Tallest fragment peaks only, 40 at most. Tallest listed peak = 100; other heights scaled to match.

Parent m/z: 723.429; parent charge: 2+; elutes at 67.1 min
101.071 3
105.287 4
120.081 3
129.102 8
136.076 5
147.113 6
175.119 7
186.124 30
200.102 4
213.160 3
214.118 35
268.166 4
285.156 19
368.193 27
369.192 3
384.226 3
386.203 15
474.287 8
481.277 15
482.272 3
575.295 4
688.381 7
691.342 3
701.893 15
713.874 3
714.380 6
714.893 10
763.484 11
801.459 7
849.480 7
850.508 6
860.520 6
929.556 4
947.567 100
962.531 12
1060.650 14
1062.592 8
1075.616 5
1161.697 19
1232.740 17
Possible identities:
#1 NVATLPSPVGHILK (prob. 0.99)
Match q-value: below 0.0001
Precursor neutral mass: 1444.843 Da
Order not shown by the fragments: N1-V2, P8-L13
Ions assigned: 947.567 [y(9)], 214.118 [b(2)], 186.124 [a(2)], 368.193 [b(4)-H2O], 285.156 [b(3)], 1161.697 [y(11)], 1232.740 [y(12)], 386.203 [b(4)], 481.277 [b(5)-H2O], 1060.650 [y(10)], 763.484 [y(7)], 129.102 [y(1)-H2O], 474.287 [y(9)^2+], 147.113 [y(1)], 850.508 [y(8)], 929.556 [y(9)-H2O], 575.295 [int PSPVGH]

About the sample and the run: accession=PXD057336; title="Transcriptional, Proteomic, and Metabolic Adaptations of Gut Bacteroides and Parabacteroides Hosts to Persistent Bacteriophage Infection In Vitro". Enzyme: trypsin. Fragmentation was carried out by HCD, with Orbitrap Exploris 480 as the instrument.